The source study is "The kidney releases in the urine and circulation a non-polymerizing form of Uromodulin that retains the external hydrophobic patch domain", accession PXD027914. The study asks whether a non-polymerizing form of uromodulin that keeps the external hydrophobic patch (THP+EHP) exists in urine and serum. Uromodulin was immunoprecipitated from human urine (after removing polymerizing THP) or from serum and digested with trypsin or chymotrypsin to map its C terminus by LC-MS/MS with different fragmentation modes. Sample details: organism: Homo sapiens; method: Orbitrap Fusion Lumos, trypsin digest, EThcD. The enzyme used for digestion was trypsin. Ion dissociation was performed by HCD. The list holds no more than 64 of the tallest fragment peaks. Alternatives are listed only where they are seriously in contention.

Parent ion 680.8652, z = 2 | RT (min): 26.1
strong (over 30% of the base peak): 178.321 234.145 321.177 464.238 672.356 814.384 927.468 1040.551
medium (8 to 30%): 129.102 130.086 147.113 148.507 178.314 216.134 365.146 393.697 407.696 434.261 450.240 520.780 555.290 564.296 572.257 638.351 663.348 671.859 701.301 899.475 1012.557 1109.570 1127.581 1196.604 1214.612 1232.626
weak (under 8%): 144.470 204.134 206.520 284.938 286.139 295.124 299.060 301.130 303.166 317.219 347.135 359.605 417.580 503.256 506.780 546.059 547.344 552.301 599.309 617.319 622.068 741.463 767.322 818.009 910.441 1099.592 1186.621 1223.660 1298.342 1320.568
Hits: {"HYRDELIISSK": "very high"}
PTMs: none
Backbone bonds with an ion: 9 of 10
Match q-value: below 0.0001
Measured neutral mass: 1359.716 Da
Labelled peaks: [(129.102, "y1-H2O+"), (130.086, "y1-NH3+"), (147.113, "y1+"), (216.134, "y2-H2O+"), (234.145, "y2+"), (301.130, "b2+"), (303.166, "y3-H2O+"), (321.177, "y3+"), (407.696, "b6++"), (434.261, "y4+"), (464.238, "b7++"), (520.780, "b8++"), (547.344, "y5+"), (555.290, "b9-H2O++"), (564.296, "b9++"), (572.257, "b4+"), (671.859, "prec-H2O++"), (672.356, "prec-NH3++"), (701.301, "b5+"), (814.384, "b6+"), (899.475, "a7+"), (910.441, "b7-NH3+"), (927.468, "b7+"), (1012.557, "a8+"), (1040.551, "b8+"), (1099.592, "a9+"), (1109.570, "b9-H2O+"), (1127.581, "b9+"), (1186.621, "a10+"), (1196.604, "b10-H2O+"), (1214.612, "b10+"), (1223.660, "y10+")]